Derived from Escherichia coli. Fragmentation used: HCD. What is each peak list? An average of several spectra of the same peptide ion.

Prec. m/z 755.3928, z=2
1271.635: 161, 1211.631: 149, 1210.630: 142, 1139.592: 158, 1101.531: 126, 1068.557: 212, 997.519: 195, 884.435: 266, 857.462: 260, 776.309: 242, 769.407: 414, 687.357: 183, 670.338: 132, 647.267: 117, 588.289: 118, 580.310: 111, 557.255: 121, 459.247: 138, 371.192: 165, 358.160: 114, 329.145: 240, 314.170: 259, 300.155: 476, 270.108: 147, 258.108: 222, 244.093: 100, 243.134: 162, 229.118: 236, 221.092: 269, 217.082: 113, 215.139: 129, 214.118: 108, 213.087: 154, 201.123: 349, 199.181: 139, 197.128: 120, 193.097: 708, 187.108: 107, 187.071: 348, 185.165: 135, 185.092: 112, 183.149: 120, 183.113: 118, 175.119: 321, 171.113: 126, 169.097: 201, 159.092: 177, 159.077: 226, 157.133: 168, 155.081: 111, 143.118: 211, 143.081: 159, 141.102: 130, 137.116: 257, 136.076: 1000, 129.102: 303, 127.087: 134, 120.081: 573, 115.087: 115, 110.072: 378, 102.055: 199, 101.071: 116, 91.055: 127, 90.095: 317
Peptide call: DAIAAAIDVLNEER[Label:13C(6)15N(4)] (near certain, 99%)
Molecular formula: C57[13C]6H106N14[15N]4O24
From protein: Threonylcarbamoyl-AMP synthase (tsaC, P45748)
Residues: 8-21
Stretches of unproven order: D1-A2, N11-E12, E13-R14
Explained peaks:
y2	314.17
y4	557.26
y5	670.34
y6	769.41
y7	884.44
y8	997.52
y9	1068.56
y10	1139.59
y11	1210.63
b2	187.07
b3	300.16
b4	371.19
a2	159.08
int(AAA)	214.12
imm. E	102.06
y11 M+1	1211.63